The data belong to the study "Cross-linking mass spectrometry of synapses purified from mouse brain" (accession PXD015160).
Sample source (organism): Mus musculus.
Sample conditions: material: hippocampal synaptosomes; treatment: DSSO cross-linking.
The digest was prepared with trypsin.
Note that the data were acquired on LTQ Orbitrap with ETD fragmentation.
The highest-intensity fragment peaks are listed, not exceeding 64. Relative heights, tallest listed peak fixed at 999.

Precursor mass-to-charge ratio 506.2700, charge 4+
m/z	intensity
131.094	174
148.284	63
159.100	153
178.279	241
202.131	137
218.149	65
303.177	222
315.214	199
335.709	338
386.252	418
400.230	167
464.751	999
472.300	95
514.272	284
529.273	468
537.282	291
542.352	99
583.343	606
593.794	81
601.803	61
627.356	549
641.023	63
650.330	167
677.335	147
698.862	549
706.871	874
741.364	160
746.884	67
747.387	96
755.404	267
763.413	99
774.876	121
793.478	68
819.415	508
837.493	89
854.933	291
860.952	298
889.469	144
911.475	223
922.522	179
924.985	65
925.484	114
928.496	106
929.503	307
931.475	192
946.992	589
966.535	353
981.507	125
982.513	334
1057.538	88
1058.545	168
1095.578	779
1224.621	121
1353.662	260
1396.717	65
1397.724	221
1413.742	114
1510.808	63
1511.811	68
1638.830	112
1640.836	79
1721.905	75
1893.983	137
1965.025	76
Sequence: RENPLLPEEEEQRAIAK
Confidence in the match: very strong
PTMs: none | Formula: C86H144N26O30 | Precursor mass error: -1.6 ppm | Explained intensity: 68% | Bond coverage: 13 of 16 | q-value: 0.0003 | Protein: Eukaryotic translation initiation factor 4 gamma 2 (Eif4g2, Q62448) | Residues: 188-204 | Precursor neutral mass: 2021.051 Da | Order not shown by the fragments: R1-E2, N3-P4, L6-P7
Interpreted peaks:
131.094	174	z1
148.284	63	unassigned
159.100	153	unassigned
178.279	241	unassigned
202.131	137	z2
218.149	65	y2
303.177	222	c2
315.214	199	z3
335.709	338	z6²⁺
386.252	418	z4
400.230	167	z7²⁺
464.751	999	z8²⁺
472.300	95	unassigned
514.272	284	c4
529.273	468	z9²⁺
537.282	291	unassigned
542.352	99	z5
583.343	606	unassigned
593.794	81	z10²⁺
601.803	61	unassigned
627.356	549	c5
641.023	63	unassigned
650.330	167	unassigned
677.335	147	c11²⁺
698.862	549	z12²⁺
706.871	874	unassigned
741.364	160	c12²⁺
746.884	67	unassigned
747.387	96	unassigned
755.404	267	z13²⁺
763.413	99	unassigned
774.876	121	unassigned
793.478	68	unassigned
819.415	508	c13²⁺
837.493	89	c7
854.933	291	c14²⁺
860.952	298	z15²⁺
889.469	144	unassigned
911.475	223	c15²⁺
922.522	179	unassigned
924.985	65	unassigned
925.484	114	unassigned
928.496	106	z8
929.503	307	z8+H
931.475	192	unassigned
946.992	589	c16²⁺
966.535	353	c8
981.507	125	unassigned
982.513	334	unassigned
1057.538	88	z9
1058.545	168	z9+H
1095.578	779	c9
1224.621	121	c10
1353.662	260	c11
1396.717	65	z12
1397.724	221	z12+H
1413.742	114	unassigned
1510.808	63	z13+H
1511.811	68	z13+H+i
1638.830	112	unassigned
1640.836	79	unassigned
1721.905	75	z15+H
1893.983	137	unassigned
1965.025	76	unassigned